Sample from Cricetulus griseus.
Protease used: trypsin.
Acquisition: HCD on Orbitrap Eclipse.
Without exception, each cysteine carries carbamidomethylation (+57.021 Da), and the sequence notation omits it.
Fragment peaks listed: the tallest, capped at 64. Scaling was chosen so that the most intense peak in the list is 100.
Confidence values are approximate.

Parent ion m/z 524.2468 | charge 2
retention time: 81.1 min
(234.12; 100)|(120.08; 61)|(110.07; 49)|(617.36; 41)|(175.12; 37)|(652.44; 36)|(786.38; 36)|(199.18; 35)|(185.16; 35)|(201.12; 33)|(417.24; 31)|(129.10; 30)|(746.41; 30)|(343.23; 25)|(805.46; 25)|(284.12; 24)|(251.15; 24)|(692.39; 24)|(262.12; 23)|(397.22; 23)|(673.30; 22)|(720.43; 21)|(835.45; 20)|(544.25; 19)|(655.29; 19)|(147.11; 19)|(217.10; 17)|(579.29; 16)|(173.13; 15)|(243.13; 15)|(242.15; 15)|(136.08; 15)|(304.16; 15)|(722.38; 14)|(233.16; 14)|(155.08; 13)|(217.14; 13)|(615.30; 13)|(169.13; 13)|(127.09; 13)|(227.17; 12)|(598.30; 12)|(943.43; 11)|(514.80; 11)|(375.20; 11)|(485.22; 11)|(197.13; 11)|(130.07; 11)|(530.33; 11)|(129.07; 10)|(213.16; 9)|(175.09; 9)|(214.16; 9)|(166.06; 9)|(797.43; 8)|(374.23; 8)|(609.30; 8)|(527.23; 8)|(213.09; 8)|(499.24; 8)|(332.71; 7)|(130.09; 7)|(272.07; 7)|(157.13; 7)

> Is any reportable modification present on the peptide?
Yes. What should be reported: oxidation on M5.

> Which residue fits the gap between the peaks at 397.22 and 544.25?
Peak-to-peak difference 147.03; matches methionine (M) with oxidation, residue mass 147.04.

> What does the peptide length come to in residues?
8 residues.

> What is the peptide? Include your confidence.
NFLEM(ox)HQL
Confidence: 0.99

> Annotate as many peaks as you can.
234.12: a2+ | 120.08: imm. F | 110.07: imm. H | 786.38: y6+ | 262.12: b2+ | 397.22: y3+ | 673.30: y5+ | 544.25: y4+ | 655.29: y5-H2O+ | 243.13: y2-NH3+ | 242.15: y2-H2O+ | 722.38: y6-CH4SO+ | 375.20: b3+ | 527.23: y4-NH3+